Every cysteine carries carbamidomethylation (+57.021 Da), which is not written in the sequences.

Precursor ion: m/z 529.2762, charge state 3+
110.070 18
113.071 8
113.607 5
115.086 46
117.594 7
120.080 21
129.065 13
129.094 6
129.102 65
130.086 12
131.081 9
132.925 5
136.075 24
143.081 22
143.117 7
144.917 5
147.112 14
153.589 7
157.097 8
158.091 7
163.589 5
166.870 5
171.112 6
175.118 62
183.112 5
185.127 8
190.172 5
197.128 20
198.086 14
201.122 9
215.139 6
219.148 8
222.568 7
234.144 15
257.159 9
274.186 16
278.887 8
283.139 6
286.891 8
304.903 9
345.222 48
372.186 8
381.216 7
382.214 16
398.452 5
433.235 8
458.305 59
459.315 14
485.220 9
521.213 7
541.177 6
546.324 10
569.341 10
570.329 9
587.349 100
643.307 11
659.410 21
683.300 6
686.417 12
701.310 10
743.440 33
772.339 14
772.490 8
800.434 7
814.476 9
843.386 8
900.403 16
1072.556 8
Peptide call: AAGDKAEEAGVEIAVR
Certainty: 0.99
Other contenders: none in contention
PTMs: none; Chemical formula: C66H112N20O25; Share of listed intensity explained: 60%; Cleavages seen: 11 of 15; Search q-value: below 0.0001; Neutral mass: 1584.807 Da
Fragment annotation:
| m/z | ion |
|---|---|
| 175.12 | y1 |
| 274.19 | y2 |
| 345.22 | y3 |
| 458.31 | y4 |
| 587.35 | y5 |
| 686.42 | y6 |
| 743.44 | y7 |
| 814.48 | y8 |
| 1072.56 | y10 |
| 143.08 | b2 |
| 643.31 | b7 |
| 772.34 | b8 |
| 843.39 | b9 |
| 900.40 | b10 |
| 158.09 | y1-NH3 |
| 257.16 | y2-NH3 |
| 569.34 | y5-H2O |
| 570.33 | y5-NH3 |
| 115.09 | a2 |
| 129.07 | int AG |
| 129.10 | int GV-CO |
| 143.12 | int AV-CO |
| 157.10 | int GV |
| 171.11 | int AV |
| 185.13 | int IA |
| 372.19 | int AGDK |

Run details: Organism(s): Nitrospira moscoviensis. Experimental condition: run type: fraction series; strain: M-1; genome: NZ_CP011801.1; material: cells; medium: NOB mineral salts medium with nitrite; setting: membrane bioreactor, steady state; extract: soluble protein fraction, high pH reversed-phase fractionated; fraction: high pH fraction 8. Peptides were generated by digestion with trypsin. Note that the instrument was Q Exactive.